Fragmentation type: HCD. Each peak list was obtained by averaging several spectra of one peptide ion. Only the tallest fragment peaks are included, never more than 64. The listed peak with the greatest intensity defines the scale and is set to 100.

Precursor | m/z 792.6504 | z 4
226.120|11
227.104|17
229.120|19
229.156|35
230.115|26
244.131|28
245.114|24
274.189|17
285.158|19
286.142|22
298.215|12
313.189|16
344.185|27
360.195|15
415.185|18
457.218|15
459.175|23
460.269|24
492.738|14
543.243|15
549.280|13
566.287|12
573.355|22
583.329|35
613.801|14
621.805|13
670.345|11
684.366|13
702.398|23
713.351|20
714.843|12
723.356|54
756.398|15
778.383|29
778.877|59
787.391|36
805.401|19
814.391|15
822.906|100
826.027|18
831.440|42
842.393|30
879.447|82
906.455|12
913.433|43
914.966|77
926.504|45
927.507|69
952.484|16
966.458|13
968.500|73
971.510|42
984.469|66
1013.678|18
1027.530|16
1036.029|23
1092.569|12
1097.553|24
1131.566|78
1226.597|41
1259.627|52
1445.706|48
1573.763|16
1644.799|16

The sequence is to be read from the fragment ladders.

The precursor has m/z 792.6504 and charge 4+, which gives a neutral mass of 3166.572 Da.

Starting from water plus a proton (19.018), the y series reads from the C-terminus:
y2 274.189: +255.171 = perhaps R + V (order unknown)
y3 460.269: +186.080 = W
y4 573.355: +113.086 = L/I
y5 702.398: +129.043 = E
y6 831.440: +129.042 = E
y7 968.500: +137.060 = H
y8 1131.566: +163.066 = Y
y9 1259.627: +128.061 = Q
y10 1445.706: +186.079 = W
y11 1573.763: +128.057 = Q
y12 1644.799: +71.036 = A
Mass difference, last y ion to MH+: 1522.78 = an unassigned stretch

Reading from the N-terminal end, the b series starts at a proton (1.007):
b? 286.142: +285.135 = perhaps E + R, or V + W (order unknown)
b? 415.185: +129.043 = E
b? 543.243: +128.058 = Q
b? 713.351: +170.108 = perhaps A + V, or G + L/I (order unknown)
b? 842.393: +129.042 = E
b? 913.433: +71.040 = A
b? 984.469: +71.036 = A
b? 1097.553: +113.084 = L/I
b? 1226.597: +129.044 = E

Across the two ladders, b 1226.597 to the complement of y 1644.799: 297.19 = an unassigned stretch

That gives <gap 285.135>EQ<gap 170.108>EAALE<gap 297.19>AQWQYHEELW<gap 255.171>; these steps do not settle the rest. Mass does not tell L from I, so L stands for either.

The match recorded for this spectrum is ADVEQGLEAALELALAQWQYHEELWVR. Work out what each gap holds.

285.135 = ADV (calculated 285.132)
170.108 = GL (calculated 170.106)
297.19 = LAL (calculated 297.205)
255.171 = VR (calculated 255.170)
Whole peptide: calculated 3166.572 Da, measured 3166.572.

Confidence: near certain
Peak labels: 229.120 = int. VE, 274.189 = y2+, 286.142 = b3+, 298.215 = int. LAL, 313.189 = int. LAQ, 415.185 = b4+, 460.269 = y3+, 543.243 = b5+, 566.287 = y8++, 573.355 = y4+, 621.805 = y9-NH3++, 702.398 = y5+, 713.351 = b7+, 714.843 = y10-NH3++, 723.356 = y10++, 778.383 = y11-H2O++, 778.877 = y11-NH3++, 787.391 = y11++, 814.391 = a8+, 822.906 = y12++, 831.440 = y6+, 842.393 = b8+, 879.447 = y13++, 906.455 = y14-NH3++, 913.433 = b9+, 914.966 = y14++, 966.458 = b10-H2O+, 968.500 = y7+, 971.510 = y15++, 984.469 = b10+, 1036.029 = y16++, 1092.569 = y17++, 1097.553 = b11+, 1131.566 = y8+, 1226.597 = b12+, 1259.627 = y9+, 1445.706 = y10+, 1573.763 = y11+, 1644.799 = y12+